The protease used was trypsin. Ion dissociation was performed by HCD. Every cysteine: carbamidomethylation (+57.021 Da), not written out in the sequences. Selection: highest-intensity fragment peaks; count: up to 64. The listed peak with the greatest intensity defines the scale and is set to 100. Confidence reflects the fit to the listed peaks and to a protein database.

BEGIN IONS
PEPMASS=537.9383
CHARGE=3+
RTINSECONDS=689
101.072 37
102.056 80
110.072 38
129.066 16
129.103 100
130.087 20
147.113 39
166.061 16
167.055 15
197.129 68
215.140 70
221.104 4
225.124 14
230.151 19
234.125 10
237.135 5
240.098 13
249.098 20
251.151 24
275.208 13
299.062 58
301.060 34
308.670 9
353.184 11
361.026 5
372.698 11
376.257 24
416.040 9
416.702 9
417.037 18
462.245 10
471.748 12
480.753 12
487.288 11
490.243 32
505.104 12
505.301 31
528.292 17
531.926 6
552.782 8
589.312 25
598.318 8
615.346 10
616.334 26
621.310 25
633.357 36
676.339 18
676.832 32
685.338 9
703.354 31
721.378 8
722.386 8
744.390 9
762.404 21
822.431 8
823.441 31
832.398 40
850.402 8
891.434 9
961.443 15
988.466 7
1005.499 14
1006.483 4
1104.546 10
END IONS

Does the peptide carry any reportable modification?
No, there is none to report.

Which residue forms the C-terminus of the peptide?
Lysine, K.

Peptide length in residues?
The peptide is 13 residues long.

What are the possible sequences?
EIQHVNEEQETKK, very high

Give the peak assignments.
immonium Q 101.072, a1 102.056, immonium H 110.072, y1-H2O 129.103, y1-NH3 130.087, y1 147.113, a2 215.140, b2-H2O 225.124, TK internal 230.151, HV internal 237.135, y2 275.208, y5-NH3++ 308.670, b3-H2O 353.184, y6-H2O++ 372.698, y3 376.257, b7-H2O++ 416.702, y4-H2O 487.288, b4-H2O 490.243, y4 505.301, p-H2O+++ 531.926, y9++ 552.782, b5-H2O 589.312, y5-H2O 615.346, y5-NH3 616.334, y10++ 621.310, y5 633.357, y11-H2O++ 676.339, y11-NH3++ 676.832, y11++ 685.338, b6-H2O 703.354, y6-H2O 744.390, y6 762.404, b7-H2O 832.398, b7 850.402, y7 891.434, b8-H2O 961.443, y8-NH3 988.466, y8 1005.499, y9 1104.546

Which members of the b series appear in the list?
b7.

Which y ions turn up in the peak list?
y1, y2, y3, y4, y5, y6, y7, y8, y9, y10 and y11.

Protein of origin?
Rho GTPase-activating protein 29 (ARHGAP29, Q52LW3), residues 769 to 781.